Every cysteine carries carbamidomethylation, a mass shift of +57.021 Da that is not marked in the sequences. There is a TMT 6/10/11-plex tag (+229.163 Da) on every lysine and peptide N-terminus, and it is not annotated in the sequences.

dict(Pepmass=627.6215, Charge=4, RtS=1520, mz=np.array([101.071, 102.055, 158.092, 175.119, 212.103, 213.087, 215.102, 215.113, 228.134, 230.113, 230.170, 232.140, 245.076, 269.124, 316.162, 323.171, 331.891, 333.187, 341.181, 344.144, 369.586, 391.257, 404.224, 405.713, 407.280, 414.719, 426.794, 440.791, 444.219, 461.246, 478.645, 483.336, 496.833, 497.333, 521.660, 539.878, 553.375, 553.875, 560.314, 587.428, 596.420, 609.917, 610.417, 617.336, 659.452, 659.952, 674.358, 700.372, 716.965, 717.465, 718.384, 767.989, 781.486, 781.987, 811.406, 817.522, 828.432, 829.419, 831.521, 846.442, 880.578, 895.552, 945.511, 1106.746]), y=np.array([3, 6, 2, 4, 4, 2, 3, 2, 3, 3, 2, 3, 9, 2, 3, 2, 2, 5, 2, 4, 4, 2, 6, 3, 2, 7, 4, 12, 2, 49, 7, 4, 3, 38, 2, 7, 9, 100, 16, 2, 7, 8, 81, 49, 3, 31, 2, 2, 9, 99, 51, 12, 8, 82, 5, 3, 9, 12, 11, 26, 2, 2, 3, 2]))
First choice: KHGVLLIVDEVQTGVGATGR - 99%
Intensity explained: 89%; Species: Chaetomium thermophilum
Annotation:
  101.071 Q immonium
  102.055 E immonium
  158.092 y1-NH3
  175.119 y1
  212.103 int(QT-H2O)
  215.102 int(VD)
  215.113 y2-NH3
  228.134 int(VQ)
  230.113 int(QT)
  230.170 cleaved tag
  232.140 y2
  245.076 int(DE)
  316.162 y3-NH3
  331.891 b5 3+
  333.187 y3
  344.144 int(VDE)
  369.586 b6 3+
  391.257 b3 2+
  404.224 y4
  407.280 b7 3+
  414.719 y9-H2O 2+
  440.791 b4 2+
  444.219 y5-NH3
  461.246 y5
  478.645 b9 3+
  497.333 b5 2+
  521.660 b10 3+
  553.875 b6 2+
  560.314 y6
  587.428 b1
  610.417 b7 2+
  617.336 y7
  659.952 b8 2+
  700.372 y8-H2O
  717.465 b9 2+
  718.384 y8
  781.987 b10 2+
  828.432 y9-H2O
  829.419 y9-NH3
  831.521 b11 2+
  846.442 y9
  880.578 b4
  895.552 b12 2+
  945.511 y10
  1106.746 b6

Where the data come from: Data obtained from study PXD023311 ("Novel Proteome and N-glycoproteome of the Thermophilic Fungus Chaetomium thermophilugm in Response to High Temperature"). Source species: Thermochaetoides thermophila. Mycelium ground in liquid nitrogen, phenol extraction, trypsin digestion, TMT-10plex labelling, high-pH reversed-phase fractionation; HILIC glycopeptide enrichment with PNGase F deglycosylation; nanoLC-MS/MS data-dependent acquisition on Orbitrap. Sample details: strain: CGMCC 3.17990; material: mycelium; medium: CCM medium; time: 3 days growth; temperature: 30, 50 and 55 °C mixed in one TMT set; fraction: 18. Proteins were digested with trypsin. The peptide ions were fragmented by HCD; the mass spectrometer was Q Exactive Plus.